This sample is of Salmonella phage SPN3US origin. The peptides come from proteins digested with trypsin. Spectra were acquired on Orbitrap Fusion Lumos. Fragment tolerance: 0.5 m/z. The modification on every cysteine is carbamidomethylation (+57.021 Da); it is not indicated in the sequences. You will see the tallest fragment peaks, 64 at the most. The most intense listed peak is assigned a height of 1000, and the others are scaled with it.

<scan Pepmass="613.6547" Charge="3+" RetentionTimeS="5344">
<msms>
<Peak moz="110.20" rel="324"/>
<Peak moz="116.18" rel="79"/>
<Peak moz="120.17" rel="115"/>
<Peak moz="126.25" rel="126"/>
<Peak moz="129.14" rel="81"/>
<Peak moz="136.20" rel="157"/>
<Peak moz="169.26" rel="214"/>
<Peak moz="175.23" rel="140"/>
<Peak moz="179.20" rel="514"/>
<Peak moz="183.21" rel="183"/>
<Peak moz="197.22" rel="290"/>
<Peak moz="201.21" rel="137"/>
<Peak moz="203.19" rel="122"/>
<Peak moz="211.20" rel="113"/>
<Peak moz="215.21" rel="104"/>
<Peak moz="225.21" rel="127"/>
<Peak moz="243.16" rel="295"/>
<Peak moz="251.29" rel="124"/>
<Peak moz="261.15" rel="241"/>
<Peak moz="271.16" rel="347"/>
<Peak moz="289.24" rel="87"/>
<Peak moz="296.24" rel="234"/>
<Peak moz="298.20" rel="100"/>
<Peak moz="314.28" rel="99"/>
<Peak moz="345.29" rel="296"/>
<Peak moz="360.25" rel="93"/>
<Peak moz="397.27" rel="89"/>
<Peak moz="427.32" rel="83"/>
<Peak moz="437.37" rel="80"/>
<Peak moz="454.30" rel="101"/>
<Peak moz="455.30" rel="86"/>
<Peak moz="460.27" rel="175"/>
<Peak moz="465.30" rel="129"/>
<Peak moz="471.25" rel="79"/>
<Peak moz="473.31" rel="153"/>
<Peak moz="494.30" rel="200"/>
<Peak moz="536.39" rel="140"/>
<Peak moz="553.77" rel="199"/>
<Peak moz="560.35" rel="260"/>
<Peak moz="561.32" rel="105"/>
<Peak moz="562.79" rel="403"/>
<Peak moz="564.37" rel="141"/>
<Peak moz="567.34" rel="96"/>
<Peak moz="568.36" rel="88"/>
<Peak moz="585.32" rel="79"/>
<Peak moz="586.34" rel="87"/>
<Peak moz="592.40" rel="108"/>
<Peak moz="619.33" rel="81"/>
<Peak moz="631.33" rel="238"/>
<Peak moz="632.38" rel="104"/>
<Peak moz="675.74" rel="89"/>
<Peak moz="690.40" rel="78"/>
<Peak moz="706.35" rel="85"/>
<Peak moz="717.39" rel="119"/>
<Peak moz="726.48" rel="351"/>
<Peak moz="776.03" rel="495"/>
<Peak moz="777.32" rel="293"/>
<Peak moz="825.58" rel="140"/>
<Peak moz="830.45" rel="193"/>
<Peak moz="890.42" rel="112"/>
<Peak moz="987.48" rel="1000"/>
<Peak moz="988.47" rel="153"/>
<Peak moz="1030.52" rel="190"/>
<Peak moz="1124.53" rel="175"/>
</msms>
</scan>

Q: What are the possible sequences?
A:
1. [Acetyl]-M[Oxidation]VVTLIHPIAMDDGLR, highly likely

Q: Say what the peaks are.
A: 175.23 y1, 345.29 y3, 460.27 y4, 706.35 y6, 777.32 y7, 890.42 y8, 987.48 y9, 494.30 y9(2+), 1124.53 y10, 562.79 y10(2+), 619.33 y11(2+), 675.74 y12(2+), 726.48 y13(2+), 776.03 y14(2+), 825.58 y15(2+), 289.24 b2, 567.34 b10(2+), 690.40 b12(2+), 471.25 b4-H2O, 585.32 b5-NH3, 261.15 a2, 360.25 a3, 271.16 y2-NH3 or b2-H2O, 110.20 immonium H, 988.47 y9 iso1